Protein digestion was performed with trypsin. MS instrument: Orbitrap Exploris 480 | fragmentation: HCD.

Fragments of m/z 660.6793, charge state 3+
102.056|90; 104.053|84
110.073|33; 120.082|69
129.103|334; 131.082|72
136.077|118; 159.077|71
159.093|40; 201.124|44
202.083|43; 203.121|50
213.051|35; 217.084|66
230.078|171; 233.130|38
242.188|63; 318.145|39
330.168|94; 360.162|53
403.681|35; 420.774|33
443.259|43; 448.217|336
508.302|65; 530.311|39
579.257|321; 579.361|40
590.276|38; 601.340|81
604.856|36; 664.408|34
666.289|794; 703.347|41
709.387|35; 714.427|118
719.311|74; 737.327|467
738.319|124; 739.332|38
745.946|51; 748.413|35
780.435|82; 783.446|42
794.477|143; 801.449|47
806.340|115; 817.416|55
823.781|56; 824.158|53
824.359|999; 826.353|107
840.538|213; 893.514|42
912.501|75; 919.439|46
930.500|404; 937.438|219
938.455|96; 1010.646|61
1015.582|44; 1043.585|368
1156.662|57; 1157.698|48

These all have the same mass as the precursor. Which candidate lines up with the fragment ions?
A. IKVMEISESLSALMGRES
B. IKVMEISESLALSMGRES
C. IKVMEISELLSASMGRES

The answer is C. Matched b and y fragment ions: 8 for A, 9 for B and 13 for C.

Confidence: almost certain
Identified fragments: 824.359 [y8], 666.289 [y6], 737.327 [y7], 930.500 [b8], 1043.585 [b9], 448.217 [y4], 579.257 [y5], 937.438 [y9], 714.427 [b6], 330.168 [int. EIS], 102.056 [imm(E)], 104.053 [imm(M)], 601.340 [b5], 719.311 [y7-H2O], 131.082 [int. SA-CO], 159.077 [int. SA], 217.084 [y2-H2O], 242.188 [b2], 1156.662 [b10], 360.162 [y7-H2O++], 801.449 [b7], 919.439 [y9-H2O], 201.124 [int. IS], 1015.582 [a9], 783.446 [b7-H2O], 403.681 [y8-H2O++]